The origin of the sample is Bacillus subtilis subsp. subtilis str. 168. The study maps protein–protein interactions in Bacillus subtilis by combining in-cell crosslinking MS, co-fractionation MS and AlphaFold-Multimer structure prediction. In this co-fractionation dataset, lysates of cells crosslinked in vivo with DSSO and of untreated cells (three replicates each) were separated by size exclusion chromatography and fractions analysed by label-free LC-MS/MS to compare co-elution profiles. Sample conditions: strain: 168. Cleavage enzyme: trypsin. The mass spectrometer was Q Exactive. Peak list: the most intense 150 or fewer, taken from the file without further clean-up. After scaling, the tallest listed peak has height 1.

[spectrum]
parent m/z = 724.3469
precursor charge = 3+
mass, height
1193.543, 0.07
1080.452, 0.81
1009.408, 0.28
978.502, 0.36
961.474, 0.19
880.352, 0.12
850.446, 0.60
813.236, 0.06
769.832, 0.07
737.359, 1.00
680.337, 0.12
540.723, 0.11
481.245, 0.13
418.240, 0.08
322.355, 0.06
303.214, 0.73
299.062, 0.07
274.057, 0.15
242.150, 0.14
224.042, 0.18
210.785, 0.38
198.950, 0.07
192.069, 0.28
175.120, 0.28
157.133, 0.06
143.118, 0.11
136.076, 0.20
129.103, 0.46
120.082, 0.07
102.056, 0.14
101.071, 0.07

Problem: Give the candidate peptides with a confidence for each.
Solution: KTAEN(+0.98)DGYEAIQLGFDDKR
ID confidence: 0.85
Runners-up: other (0.15)

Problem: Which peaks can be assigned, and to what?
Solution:
  175.120 y1 +R
  303.214 y2 +K
  418.240 y3 +D
  680.337 y5 +FD
  737.359 y6 +G
  850.446 y7 +L
  978.502 y8 +Q
  880.352 b8
  1009.408 b9 +E
  1080.452 b10 +A
  540.723 b10++
  1193.543 b11 +I
  961.474 y8-NH3
  481.245 y8-NH3++
  242.150 internal-IQ
  101.071 imm. Q
  102.056 imm. E
  120.082 imm. F
  136.076 imm. Y

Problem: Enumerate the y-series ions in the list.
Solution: y1, y2, y3, y5, y6, y7 and y8.